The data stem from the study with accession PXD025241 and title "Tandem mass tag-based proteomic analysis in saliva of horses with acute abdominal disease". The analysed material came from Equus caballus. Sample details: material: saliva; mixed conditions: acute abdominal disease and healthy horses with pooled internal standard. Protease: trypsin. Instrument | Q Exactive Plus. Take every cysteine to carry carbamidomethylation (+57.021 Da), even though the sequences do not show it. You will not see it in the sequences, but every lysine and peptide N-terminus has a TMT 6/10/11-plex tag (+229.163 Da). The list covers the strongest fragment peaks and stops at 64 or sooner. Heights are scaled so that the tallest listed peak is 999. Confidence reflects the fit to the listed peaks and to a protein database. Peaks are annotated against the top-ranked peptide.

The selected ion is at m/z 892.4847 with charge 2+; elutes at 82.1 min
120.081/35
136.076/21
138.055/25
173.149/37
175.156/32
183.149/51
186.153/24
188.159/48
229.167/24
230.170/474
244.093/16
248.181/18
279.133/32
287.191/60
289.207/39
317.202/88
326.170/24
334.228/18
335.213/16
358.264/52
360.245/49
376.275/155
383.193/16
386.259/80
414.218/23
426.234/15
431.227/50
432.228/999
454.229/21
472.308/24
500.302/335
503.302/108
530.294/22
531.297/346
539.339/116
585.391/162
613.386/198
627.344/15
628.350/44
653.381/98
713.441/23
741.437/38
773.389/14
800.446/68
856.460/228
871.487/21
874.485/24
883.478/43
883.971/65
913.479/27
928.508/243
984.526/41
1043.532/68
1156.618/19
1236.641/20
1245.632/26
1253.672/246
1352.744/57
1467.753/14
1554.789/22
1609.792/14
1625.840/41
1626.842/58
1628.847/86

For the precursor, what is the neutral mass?
In daltons, 1782.955, from (m/z − 1.00728) × 2.

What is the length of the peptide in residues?
Peptide length = 12 residues.

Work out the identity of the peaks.
y1 +K = 376.275 | y2 +Y = 539.339 | y3 +N = 653.381 | y4 +F = 800.446 | y5 +A = 871.487 | y6 +G = 928.508 | y7 +D = 1043.532 | y8 +I = 1156.618 | y9 +P = 1253.672 | y9++ = 627.344 | y10 +V = 1352.744 | y11 +D = 1467.753 | b1 +S = 317.202 | b2 +D = 432.228 | b3 +V = 531.297 | b4 +P = 628.350 | b5 +I = 741.437 | b6 +D = 856.460 | b7 +G = 913.479 | b8 +A = 984.526 | b10 +FN = 1245.632 | y1-H2O = 358.264 | y9-NH3 = 1236.641 | b2-H2O = 414.218 | a1 = 289.207 | a3 = 503.302 | a5 = 713.441 | prec-H2O++ = 883.478 | prec-NH3++ = 883.971 | int(DGA) = 244.093 | int(PID) = 326.170 | int(PIDG) = 383.193 | int(PIDGA) = 454.229 | F immonium = 120.081 | Y immonium = 136.076 | cleaved tag = 230.170

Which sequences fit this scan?
SDVPIDGAFNYK [99%]